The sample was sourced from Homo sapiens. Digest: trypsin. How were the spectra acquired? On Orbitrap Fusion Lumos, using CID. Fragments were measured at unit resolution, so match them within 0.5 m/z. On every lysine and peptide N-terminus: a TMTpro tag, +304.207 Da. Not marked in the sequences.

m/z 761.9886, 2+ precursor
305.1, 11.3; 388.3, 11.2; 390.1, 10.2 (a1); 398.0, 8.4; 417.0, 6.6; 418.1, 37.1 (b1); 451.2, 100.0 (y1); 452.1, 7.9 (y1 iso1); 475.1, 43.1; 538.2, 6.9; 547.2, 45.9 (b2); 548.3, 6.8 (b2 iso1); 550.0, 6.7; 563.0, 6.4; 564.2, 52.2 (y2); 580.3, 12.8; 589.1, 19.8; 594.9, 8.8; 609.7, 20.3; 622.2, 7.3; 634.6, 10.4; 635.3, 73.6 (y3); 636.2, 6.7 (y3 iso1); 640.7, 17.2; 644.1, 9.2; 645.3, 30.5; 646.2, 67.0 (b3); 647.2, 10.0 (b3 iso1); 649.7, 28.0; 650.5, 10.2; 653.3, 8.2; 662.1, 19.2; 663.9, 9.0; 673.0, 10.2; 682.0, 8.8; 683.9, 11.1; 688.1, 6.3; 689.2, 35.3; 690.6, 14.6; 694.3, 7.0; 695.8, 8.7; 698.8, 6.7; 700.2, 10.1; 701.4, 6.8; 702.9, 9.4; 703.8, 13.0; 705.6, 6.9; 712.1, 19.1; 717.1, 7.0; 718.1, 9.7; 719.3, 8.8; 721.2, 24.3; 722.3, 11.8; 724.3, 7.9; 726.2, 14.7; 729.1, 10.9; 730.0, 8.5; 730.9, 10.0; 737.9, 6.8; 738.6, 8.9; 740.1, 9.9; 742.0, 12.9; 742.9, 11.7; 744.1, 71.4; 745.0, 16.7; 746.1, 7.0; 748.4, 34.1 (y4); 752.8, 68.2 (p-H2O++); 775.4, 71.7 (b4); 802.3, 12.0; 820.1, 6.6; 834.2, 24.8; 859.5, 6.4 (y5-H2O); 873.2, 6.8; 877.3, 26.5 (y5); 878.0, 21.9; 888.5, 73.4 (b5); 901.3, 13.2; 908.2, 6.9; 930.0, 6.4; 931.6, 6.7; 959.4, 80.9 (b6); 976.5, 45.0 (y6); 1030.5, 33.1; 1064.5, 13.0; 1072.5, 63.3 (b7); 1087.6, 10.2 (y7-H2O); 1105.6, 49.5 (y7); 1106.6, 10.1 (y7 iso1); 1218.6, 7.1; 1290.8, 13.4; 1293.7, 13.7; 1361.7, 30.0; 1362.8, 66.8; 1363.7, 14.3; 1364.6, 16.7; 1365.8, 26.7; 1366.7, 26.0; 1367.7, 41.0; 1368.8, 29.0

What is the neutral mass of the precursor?
From (m/z − 1.00728) × 2 we get 1521.963 Da.

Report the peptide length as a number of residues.
The peptide is 8 residues long.

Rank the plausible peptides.
LEVEIAIK - 98%